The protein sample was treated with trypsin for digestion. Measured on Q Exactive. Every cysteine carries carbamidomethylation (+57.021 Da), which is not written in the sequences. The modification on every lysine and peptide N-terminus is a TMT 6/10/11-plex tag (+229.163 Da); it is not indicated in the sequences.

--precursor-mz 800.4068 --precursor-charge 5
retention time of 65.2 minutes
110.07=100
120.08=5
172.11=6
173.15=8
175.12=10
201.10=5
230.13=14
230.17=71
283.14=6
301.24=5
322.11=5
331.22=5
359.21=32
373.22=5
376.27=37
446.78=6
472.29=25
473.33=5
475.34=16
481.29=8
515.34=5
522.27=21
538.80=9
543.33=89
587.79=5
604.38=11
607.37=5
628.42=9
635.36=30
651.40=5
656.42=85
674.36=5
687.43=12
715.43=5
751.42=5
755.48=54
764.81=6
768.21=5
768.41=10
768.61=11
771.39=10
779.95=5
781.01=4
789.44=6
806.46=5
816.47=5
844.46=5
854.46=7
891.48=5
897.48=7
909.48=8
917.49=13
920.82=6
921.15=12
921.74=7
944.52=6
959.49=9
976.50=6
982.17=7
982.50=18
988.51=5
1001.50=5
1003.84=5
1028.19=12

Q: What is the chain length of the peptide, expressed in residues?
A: It has 25 residues.

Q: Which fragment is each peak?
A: y1 +K at 376.27 | y2 +V at 475.34 | y3 +E at 604.38 | y4 +M(+15.99) at 751.42 | b1 +E at 359.21 | b2 +I at 472.29 | b3 +A at 543.33 | b4 +I at 656.42 | b5 +V at 755.48 | b6++ +H at 446.78 | b8++ +S(+79.97)D at 587.79 | y4-CH4SO at 687.43 | y5-CH4SO at 816.47 | y6-CH4SO at 944.52 | b7-H3PO4++ at 481.29 | b8-H3PO4++ at 538.80 | a1 at 331.22 | a3 at 515.34 | a4 at 628.42 | imm H at 110.07 | intact tag at 230.17

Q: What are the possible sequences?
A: EIAIVHS(+79.97)DAEKEQEEEEQKQEM(+15.99)EVK
Assignment confidence: 99%

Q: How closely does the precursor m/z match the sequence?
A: Calc. m/z 800.4083, error -1.9 ppm.

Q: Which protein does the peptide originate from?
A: Pinin (PNN, Q9H307), residues 341 to 365.

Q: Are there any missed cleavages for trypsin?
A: 2, located after K11 and K19.

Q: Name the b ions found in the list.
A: b1, b2, b3, b4, b5, b6 and b8.